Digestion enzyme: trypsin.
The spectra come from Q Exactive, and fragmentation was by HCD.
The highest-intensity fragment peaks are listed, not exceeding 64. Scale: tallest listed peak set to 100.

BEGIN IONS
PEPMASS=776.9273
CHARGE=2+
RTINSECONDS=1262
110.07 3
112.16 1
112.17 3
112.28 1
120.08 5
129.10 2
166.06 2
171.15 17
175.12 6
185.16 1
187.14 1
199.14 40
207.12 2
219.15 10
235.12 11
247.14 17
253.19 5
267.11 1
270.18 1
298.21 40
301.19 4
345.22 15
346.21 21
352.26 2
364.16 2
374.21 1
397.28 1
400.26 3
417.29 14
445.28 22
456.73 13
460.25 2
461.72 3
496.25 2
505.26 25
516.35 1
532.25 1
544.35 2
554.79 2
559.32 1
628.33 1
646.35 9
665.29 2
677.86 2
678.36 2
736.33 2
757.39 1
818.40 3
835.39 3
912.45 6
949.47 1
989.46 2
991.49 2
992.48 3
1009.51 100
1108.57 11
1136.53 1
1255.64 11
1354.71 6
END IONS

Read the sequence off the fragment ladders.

At charge 2+, a precursor m/z of 776.9273 gives a neutral mass of 1551.840 Da.

y ladder from the C-terminus, baseline water + proton = 19.018:
y1 175.12: +156.10 = R
y3 345.22: +170.10 = possibly A + V, or G + L/I
y4 460.25: +115.03 = D
y5 559.32: +99.07 = V
y6 646.35: +87.03 = S
y8 912.45: +266.10 = possibly E + H
y9 1009.51: +97.06 = P
y10 1108.57: +99.06 = V
y11 1255.64: +147.07 = F
y12 1354.71: +99.07 = V
Last y -> MH+ (whole peptide): 198.14 = maybe V + V

b series | from N-terminus | start H+ (1.007):
b2 199.14: +198.13 = maybe V + V
b3 298.21: +99.07 = V
b4 445.28: +147.07 = F
b5 544.35: +99.07 = V

So far the sequence reads [gap 198.13]VFVP[gap 266.10]SVD[gap 170.10]R, with masses in place of the unread parts.

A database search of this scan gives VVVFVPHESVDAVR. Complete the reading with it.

VV accounts for the 198.13 gap (calc. 198.137).
HE accounts for the 266.10 gap (calc. 266.102).
AV accounts for the 170.10 gap (calc. 170.106).
Calculated mass 1551.841 Da; observed 1551.840 Da.

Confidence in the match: high
Matched peaks:
  110.07 imm. H
  120.08 imm. F
  171.15 a2
  175.12 y1
  199.14 b2
  207.12 internal PH-CO
  219.15 internal VF-CO
  235.12 internal PH
  247.14 internal VF
  267.11 internal HE
  298.21 b3
  345.22 y3
  346.21 internal VVF
  364.16 internal PHE
  417.29 a4
  445.28 b4
  456.73 y8++
  460.25 y4
  496.25 y9-H2O++
  505.26 y9++
  516.35 a5
  544.35 b5
  554.79 y10++
  559.32 y5
  628.33 y11++
  646.35 y6
  665.29 internal PHESVD
  677.86 y12++
  678.36 y12++ M+1
  757.39 y7-H2O
  912.45 y8
  991.49 y9-H2O
  992.48 y9-NH3
  1009.51 y9
  1108.57 y10
  1255.64 y11
  1354.71 y12